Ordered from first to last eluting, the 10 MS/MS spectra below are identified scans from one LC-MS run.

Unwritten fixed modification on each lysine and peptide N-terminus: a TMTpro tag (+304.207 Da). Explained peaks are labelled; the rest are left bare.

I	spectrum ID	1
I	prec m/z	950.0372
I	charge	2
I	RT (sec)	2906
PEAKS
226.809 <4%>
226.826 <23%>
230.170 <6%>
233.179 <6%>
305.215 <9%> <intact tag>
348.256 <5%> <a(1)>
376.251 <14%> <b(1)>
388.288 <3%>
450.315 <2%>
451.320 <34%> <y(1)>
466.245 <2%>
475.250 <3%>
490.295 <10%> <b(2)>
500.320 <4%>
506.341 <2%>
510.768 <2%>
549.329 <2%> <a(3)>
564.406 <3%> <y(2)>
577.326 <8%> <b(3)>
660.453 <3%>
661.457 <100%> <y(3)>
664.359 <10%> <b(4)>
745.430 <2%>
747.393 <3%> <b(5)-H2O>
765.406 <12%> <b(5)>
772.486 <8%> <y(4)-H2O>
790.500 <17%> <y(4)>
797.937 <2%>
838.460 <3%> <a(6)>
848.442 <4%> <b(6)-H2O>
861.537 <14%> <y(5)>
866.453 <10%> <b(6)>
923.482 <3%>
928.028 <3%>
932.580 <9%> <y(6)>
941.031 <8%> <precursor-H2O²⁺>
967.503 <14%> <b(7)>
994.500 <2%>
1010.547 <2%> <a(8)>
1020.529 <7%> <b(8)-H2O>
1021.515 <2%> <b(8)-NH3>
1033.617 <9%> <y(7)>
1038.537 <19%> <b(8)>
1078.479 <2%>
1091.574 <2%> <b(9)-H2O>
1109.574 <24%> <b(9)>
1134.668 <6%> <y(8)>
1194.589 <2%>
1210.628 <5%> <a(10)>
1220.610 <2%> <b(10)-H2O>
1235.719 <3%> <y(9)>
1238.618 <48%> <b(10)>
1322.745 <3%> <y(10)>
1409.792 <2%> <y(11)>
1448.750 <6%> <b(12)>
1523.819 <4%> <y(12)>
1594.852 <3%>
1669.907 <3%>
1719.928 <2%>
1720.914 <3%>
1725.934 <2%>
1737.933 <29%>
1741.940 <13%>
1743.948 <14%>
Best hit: ANSSTTTAAEPLK
Estimated confidence: 99%
Competing matches: none close

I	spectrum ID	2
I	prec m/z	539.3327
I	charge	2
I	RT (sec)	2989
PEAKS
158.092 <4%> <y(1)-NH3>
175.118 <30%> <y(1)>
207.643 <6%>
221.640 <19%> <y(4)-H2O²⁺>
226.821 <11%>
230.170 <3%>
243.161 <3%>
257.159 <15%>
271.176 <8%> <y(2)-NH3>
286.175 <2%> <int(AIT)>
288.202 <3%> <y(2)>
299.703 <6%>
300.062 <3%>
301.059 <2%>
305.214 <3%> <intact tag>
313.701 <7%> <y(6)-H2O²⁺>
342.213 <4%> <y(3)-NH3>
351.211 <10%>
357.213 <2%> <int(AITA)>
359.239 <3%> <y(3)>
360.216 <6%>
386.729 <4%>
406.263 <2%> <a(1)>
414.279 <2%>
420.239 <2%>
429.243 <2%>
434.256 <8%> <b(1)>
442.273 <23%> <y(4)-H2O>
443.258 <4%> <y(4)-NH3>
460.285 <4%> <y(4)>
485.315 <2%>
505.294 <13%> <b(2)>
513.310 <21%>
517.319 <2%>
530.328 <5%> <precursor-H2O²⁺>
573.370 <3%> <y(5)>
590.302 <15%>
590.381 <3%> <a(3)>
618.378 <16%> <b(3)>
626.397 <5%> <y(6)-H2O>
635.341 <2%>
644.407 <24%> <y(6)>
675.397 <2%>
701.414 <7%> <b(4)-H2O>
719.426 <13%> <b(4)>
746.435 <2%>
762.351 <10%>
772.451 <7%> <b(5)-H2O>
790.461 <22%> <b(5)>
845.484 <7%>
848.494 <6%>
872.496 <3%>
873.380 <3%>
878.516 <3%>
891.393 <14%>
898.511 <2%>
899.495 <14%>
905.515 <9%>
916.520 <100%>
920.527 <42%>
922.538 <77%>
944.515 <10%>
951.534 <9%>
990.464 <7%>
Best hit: EAITAIR
Estimated confidence: 99%
Competing matches: none close
Likely co-fragmented peptide: HALVEGDWQTR (3+), giving b(2) 513.310, y(4) 590.302, y(6) 762.351, y(7) 891.393, y(8) 990.464

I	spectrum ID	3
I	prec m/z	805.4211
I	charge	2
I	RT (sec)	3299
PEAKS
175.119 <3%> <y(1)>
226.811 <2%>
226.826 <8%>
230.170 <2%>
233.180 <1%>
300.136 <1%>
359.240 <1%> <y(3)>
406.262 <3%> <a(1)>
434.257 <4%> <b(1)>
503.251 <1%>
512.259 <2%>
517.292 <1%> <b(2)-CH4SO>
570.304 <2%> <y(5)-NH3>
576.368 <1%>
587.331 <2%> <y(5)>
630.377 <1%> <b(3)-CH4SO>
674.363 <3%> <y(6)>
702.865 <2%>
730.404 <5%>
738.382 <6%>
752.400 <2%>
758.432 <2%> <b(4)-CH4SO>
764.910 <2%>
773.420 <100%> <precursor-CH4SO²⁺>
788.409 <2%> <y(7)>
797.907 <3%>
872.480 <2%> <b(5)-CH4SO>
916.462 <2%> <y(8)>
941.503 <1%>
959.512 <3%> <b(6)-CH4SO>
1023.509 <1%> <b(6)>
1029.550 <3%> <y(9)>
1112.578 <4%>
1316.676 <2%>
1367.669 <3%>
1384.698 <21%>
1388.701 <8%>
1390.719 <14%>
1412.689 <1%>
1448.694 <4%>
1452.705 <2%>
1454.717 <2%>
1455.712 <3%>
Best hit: EM[Oxidation]LQNSPMALR
Estimated confidence: 90%
Competing matches: none close

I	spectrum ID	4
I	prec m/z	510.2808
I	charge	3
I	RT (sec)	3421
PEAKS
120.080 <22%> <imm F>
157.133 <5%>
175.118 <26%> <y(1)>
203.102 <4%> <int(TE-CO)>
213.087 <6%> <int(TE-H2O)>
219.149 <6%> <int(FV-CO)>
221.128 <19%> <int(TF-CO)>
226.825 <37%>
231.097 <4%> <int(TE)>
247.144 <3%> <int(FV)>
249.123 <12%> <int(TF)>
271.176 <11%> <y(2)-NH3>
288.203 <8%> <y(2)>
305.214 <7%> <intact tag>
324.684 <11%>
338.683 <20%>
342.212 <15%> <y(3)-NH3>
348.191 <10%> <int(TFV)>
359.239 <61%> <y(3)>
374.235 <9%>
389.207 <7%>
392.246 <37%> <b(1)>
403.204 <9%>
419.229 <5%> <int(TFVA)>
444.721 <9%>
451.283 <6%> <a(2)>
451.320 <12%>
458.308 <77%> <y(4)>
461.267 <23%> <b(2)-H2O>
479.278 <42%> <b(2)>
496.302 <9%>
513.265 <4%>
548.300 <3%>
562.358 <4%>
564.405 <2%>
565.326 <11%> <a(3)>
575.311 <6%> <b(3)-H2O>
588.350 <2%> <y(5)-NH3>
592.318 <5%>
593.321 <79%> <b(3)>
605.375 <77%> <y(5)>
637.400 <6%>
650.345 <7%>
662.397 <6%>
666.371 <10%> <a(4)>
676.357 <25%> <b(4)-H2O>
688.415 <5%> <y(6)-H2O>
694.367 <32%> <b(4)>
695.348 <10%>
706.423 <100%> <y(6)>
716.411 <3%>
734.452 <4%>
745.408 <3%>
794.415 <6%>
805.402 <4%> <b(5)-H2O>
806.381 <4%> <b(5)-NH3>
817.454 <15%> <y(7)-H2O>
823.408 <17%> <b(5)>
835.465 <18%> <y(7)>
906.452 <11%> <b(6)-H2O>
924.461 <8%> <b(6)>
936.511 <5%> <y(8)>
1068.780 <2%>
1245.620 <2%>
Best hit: SSNTETFVAIR
Estimated confidence: 99%
Competing matches: none close

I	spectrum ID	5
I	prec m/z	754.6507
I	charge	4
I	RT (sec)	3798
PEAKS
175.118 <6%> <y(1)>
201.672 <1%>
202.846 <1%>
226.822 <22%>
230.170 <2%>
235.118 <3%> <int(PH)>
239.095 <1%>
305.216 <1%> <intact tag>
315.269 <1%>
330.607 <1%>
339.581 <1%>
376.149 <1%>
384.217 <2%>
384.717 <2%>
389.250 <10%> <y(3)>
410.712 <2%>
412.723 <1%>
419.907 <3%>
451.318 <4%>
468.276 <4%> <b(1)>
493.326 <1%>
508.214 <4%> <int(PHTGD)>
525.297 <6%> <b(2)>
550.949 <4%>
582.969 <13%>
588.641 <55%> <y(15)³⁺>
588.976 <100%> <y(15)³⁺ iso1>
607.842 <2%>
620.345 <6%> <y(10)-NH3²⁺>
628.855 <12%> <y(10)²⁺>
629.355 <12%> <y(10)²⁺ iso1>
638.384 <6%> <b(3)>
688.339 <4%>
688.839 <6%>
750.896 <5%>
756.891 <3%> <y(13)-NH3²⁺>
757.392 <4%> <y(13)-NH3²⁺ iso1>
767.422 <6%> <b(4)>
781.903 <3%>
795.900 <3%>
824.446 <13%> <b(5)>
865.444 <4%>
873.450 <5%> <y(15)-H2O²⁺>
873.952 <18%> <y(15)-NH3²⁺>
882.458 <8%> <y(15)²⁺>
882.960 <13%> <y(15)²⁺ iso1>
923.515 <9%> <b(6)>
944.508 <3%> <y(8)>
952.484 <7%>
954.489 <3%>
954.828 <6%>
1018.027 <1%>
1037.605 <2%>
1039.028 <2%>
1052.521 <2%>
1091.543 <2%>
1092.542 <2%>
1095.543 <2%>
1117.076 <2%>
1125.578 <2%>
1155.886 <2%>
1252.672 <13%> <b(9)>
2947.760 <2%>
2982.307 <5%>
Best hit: YGLEGVITDPHTGDRRPLTEDTLR
Estimated confidence: 90%
Competing matches: none close

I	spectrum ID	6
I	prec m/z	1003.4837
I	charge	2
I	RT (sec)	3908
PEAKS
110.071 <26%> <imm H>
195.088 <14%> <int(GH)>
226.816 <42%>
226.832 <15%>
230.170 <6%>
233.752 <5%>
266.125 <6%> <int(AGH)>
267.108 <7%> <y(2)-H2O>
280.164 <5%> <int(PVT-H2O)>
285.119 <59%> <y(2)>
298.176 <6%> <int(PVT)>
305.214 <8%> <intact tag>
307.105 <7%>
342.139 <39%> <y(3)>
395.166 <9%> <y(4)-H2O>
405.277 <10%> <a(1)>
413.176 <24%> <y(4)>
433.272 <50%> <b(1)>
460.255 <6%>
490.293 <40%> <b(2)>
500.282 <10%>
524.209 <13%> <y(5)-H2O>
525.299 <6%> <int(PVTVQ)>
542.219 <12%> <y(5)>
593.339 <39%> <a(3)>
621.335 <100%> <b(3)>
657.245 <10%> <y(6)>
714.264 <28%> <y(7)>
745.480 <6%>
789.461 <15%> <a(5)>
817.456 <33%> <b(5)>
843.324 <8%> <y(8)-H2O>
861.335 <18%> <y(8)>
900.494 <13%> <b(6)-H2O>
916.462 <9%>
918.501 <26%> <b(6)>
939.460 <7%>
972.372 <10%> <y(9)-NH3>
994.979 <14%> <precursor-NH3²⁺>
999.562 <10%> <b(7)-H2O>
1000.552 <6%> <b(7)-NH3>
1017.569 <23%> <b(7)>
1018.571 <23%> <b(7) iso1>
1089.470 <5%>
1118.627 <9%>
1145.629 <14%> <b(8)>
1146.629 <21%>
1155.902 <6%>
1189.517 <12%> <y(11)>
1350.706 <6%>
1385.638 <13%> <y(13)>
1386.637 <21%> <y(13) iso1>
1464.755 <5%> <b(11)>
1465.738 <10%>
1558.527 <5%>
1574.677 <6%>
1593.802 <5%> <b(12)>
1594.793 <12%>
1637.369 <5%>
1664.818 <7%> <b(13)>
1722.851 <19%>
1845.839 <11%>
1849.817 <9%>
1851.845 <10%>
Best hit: QGMPVTVQFGDEAGHE
Estimated confidence: 99%
Competing matches: none close

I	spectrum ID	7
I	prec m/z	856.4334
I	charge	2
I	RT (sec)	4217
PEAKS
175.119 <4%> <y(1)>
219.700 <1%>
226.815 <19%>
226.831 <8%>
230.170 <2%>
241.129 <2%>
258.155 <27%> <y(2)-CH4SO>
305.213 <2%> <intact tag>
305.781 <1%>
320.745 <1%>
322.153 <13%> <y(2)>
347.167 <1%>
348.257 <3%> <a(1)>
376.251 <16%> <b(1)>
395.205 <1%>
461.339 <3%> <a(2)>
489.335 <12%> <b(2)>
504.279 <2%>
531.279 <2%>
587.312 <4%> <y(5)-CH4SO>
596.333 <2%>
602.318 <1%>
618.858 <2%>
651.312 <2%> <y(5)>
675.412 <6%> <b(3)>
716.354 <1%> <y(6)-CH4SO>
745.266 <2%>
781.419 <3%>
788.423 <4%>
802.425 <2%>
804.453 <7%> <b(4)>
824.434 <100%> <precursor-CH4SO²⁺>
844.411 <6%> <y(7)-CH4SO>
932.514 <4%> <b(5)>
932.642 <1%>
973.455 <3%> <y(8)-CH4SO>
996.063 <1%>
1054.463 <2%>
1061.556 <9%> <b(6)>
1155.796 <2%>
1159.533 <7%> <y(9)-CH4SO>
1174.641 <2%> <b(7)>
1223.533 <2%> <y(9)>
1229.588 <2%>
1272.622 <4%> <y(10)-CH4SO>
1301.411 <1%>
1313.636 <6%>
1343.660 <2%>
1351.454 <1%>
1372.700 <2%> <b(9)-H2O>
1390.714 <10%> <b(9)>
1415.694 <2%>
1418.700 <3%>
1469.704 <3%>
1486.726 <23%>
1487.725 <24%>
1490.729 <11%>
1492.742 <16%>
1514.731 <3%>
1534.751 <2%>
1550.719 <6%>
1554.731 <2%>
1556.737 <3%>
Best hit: AIWEQELTDM[Oxidation]R
Estimated confidence: 99%
Competing matches: none close

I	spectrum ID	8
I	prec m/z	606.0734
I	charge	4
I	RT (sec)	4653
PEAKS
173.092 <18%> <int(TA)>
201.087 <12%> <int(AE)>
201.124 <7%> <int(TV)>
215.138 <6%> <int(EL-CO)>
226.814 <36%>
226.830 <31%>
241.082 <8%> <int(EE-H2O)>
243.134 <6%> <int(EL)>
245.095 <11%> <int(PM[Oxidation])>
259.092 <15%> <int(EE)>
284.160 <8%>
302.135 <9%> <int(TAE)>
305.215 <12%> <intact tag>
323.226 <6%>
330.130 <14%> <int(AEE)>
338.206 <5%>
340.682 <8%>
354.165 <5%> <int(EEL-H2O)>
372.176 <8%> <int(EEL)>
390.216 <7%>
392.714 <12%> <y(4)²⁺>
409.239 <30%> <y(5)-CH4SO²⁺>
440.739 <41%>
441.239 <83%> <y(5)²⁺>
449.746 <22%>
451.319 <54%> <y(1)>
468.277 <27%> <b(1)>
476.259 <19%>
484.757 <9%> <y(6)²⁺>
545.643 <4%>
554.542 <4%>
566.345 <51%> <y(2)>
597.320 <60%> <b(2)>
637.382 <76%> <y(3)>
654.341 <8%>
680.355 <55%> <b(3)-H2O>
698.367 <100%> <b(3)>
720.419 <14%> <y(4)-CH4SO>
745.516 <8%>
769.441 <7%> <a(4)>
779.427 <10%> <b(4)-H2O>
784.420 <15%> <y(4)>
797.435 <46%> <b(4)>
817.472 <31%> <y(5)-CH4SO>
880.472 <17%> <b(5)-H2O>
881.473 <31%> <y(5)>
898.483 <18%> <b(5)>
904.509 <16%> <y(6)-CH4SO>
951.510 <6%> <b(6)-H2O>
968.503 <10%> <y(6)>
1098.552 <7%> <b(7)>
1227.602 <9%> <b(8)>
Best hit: YETVTAEELLSPM[Oxidation]ADK
Estimated confidence: 99%
Competing matches: none close

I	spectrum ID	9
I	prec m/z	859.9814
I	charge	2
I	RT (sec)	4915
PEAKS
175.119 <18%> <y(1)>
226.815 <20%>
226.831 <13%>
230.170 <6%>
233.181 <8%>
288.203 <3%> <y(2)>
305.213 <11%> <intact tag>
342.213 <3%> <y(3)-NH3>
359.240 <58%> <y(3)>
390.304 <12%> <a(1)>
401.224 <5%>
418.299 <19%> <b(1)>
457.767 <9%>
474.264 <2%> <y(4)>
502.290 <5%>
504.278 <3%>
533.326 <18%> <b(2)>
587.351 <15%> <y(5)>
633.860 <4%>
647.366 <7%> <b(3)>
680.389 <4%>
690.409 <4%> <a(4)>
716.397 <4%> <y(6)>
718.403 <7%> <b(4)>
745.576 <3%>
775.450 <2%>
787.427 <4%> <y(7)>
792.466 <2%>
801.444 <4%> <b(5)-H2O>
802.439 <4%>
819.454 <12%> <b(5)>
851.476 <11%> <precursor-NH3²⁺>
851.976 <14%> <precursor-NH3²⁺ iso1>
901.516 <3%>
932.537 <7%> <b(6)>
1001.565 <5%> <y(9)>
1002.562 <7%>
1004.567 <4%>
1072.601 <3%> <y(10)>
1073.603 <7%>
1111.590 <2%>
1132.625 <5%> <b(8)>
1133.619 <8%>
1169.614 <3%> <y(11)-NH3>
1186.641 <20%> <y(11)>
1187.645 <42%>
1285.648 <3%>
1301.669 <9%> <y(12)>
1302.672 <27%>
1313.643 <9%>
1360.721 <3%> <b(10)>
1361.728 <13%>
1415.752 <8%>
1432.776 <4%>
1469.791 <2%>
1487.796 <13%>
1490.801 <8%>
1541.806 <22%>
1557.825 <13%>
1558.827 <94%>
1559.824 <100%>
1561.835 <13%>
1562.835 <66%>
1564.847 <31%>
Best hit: IDNATLAELDALR
Estimated confidence: 99%
Competing matches: none close

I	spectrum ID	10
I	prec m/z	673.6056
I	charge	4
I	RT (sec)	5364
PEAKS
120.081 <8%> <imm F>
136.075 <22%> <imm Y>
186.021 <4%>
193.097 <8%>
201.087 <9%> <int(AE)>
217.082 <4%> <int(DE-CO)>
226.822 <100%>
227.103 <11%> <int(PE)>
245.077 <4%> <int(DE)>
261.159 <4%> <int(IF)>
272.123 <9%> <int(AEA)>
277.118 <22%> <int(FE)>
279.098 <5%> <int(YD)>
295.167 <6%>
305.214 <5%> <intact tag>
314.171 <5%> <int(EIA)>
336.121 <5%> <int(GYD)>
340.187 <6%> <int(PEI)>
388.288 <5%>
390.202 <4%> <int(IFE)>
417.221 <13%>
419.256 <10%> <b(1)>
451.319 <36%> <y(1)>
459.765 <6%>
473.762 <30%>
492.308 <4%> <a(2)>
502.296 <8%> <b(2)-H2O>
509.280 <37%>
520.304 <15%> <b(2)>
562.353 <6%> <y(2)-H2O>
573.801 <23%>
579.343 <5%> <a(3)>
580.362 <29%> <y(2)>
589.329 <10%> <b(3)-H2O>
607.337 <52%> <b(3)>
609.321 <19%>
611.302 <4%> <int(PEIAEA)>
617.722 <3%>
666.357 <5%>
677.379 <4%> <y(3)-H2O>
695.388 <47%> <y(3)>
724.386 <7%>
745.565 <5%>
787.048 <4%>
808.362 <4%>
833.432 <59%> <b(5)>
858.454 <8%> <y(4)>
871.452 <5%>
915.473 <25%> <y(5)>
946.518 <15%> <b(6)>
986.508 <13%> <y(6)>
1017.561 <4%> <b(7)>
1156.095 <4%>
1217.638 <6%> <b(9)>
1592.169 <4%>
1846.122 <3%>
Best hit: NTSPEIAEAIFEVAGYDEK
Estimated confidence: 99%
Competing matches: none close

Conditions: Protein cleavage by trypsin. Data acquired on Orbitrap Fusion Lumos.